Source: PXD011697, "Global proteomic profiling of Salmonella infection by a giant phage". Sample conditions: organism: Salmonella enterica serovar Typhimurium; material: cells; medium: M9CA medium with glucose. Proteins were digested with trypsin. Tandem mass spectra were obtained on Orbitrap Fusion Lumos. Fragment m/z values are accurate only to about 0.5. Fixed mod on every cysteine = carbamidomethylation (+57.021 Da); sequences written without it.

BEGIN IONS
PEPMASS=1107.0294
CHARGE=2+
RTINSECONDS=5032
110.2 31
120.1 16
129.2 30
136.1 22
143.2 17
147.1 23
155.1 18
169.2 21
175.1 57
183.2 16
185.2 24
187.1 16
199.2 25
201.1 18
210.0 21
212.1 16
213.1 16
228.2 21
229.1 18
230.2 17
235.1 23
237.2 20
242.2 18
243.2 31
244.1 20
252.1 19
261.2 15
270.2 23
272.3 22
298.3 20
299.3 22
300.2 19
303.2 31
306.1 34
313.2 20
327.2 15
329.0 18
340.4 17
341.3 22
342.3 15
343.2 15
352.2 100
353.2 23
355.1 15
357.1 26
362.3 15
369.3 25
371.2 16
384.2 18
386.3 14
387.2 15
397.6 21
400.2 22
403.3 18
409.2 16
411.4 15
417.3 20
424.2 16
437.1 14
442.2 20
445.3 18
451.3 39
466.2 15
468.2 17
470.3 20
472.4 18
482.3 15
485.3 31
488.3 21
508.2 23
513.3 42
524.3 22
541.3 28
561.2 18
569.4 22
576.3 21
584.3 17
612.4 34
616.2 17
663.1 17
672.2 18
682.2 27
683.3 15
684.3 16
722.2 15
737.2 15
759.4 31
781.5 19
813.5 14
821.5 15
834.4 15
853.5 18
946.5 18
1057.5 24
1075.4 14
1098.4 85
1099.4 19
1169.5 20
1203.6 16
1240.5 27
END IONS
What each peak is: y(10) = 1098.4, y(1) = 175.1, b(6) = 513.3, b(7) = 612.4, a(6) = 485.3, y(6) = 682.2, y(12) = 1240.5, b(5) = 400.2, imm Y = 136.1, y(11) = 1169.5, y(10) M+1 = 1099.4, a(7) = 584.3, b(2) = 143.2, imm F = 120.1, y(6) M+1 = 683.3, y(4) = 466.2
Candidate sequences:
1. AAEAGLVVFDAAPGFDSEAGYR 99%
Precursor mass error: +0.3 ppm
Cleavages seen: 10 of 21